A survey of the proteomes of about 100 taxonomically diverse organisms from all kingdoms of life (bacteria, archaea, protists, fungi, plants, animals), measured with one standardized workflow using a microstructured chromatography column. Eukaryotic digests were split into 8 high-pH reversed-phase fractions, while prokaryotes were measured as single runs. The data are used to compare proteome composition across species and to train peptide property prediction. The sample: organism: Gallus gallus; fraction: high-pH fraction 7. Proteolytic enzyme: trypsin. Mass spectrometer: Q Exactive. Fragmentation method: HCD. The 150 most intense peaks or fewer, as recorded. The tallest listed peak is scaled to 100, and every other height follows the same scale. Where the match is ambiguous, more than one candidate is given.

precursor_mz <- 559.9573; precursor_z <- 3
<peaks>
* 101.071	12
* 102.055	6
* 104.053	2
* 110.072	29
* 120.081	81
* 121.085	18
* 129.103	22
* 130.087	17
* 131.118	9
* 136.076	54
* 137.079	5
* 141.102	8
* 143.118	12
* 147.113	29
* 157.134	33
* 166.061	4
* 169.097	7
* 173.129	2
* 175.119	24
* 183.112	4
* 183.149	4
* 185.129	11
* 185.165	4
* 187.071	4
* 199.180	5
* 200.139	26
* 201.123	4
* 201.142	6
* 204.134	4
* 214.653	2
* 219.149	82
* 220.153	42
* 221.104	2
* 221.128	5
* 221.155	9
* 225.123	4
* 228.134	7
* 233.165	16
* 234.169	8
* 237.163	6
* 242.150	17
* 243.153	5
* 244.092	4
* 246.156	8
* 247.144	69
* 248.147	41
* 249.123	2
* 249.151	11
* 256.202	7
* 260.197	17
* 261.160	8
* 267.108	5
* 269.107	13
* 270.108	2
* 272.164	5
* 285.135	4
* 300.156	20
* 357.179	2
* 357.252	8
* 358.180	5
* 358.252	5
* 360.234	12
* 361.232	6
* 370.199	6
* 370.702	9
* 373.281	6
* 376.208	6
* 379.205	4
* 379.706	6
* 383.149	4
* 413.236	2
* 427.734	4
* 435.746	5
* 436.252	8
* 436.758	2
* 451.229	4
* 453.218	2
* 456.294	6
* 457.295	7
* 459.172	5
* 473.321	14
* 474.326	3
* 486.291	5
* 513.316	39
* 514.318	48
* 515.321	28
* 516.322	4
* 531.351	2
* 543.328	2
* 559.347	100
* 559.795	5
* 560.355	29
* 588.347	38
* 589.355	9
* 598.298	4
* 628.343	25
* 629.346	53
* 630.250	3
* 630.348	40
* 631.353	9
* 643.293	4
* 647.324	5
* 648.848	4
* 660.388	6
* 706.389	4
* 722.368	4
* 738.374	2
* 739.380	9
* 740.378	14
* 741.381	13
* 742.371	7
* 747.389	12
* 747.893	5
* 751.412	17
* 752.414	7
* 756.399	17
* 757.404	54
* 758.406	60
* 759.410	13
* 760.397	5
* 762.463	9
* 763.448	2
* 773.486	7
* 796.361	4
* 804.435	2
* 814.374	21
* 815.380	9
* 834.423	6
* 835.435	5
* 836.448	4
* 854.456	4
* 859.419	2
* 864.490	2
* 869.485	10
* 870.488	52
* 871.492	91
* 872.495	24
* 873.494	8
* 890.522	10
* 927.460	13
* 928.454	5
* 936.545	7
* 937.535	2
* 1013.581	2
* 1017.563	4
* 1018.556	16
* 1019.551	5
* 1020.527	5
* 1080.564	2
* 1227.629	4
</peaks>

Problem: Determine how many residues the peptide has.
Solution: The peptide has 13 residues.

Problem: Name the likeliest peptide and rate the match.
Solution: ALEHFTDLYDIK(+57.02)R 90%

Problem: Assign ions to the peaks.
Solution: 175.119: y1; 360.234: y2; 473.321: y3; 237.163: y3++; 588.347: y4; 751.412: y5; 376.208: y5++; 864.490: y6; 1080.564: y8; 1227.629: y9; 185.129: b2; 451.229: b4; 598.298: b5; 814.374: b7; 927.460: b8; 456.294: y3-NH3; 738.374: y11-H2O++; 796.361: b7-H2O; 157.134: a2; 102.055: immonium E; 110.072: immonium H; 120.081: immonium F; 136.076: immonium Y; 121.085: immonium F 13C; 137.079: immonium Y 13C; 474.326: y3 13C; 589.355: y4 13C; 752.414: y5 13C; 815.380: b7 13C

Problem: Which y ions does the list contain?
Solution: y1, y2, y3, y4, y5, y6, y8 and y9.

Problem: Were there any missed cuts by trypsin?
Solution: No site was missed.